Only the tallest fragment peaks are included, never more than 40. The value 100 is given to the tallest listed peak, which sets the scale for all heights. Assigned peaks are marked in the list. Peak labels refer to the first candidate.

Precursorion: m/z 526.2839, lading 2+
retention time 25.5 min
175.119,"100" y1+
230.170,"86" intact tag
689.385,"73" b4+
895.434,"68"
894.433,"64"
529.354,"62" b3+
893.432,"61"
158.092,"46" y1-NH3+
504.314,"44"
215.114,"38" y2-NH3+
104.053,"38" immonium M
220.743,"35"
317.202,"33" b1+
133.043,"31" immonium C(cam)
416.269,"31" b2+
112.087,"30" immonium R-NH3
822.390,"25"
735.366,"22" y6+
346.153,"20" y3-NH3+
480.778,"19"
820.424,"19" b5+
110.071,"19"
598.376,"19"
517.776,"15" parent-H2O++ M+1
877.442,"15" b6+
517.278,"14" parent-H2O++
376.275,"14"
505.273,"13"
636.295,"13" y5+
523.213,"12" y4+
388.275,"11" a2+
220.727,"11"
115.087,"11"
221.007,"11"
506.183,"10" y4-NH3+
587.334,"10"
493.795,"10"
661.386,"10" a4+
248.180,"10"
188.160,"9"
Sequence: (tmt)-SVLC(cam)MGR
Est. probability: 0.99
Other possibilities: none found
Modified residues: a TMT 6/10/11-plex tag on the N-terminus and carbamidomethylation on C4
Chemical formula: C40[13C]4H79N12[15N]O12S2
Cleavages seen: 6 of 6
Protein: Adenylosuccinate lyase (DQK91_03255, A0A6P1ZMV8)
Species: Oceanidesulfovibrio marinus

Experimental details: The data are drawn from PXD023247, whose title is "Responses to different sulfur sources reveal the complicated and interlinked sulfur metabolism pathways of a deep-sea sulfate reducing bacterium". Sample from Oceanidesulfovibrio marinus. Conditions of this sample: run type: fraction series; strain: CS1; material: cells. Proteins were digested with trypsin. Spectra from Q Exactive Plus, fragmentation method HCD.